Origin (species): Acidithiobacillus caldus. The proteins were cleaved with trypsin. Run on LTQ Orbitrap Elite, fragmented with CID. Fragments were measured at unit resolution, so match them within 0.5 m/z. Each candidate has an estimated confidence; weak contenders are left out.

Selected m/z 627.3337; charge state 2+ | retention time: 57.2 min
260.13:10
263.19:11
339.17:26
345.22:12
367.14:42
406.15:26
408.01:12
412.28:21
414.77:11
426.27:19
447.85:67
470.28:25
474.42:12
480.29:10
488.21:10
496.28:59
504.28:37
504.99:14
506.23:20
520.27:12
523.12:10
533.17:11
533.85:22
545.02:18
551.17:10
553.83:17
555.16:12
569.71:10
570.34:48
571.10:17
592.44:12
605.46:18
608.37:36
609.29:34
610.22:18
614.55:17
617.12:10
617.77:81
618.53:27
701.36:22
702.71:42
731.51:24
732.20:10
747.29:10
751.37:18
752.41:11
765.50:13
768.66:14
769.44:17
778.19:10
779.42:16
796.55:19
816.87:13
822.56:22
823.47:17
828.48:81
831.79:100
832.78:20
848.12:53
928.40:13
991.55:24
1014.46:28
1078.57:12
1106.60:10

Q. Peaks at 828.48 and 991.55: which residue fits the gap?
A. The peaks are 163.07 apart, matching tyrosine (Y) with residue mass 163.06.

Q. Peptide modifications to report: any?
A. No.

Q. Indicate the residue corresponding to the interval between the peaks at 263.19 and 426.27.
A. The match is tyrosine (Y): gap 163.08, residue mass 163.06.

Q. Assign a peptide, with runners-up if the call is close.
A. FDYPVFVAAPK
Probability: 99%

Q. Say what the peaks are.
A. [(731.51, "y7"), (828.48, "y8"), (414.77, "y8^2+"), (991.55, "y9"), (496.28, "y9^2+"), (1106.60, "y10"), (553.83, "y10^2+"), (263.19, "b2"), (426.27, "b3"), (523.12, "b4"), (769.44, "b6"), (408.01, "b3-18"), (751.37, "b6-18"), (752.41, "b6-18 13C")]

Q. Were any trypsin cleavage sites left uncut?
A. No missed cleavages.

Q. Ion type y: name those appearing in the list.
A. y7, y8, y9 and y10.

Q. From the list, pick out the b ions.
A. b2, b3, b4 and b6.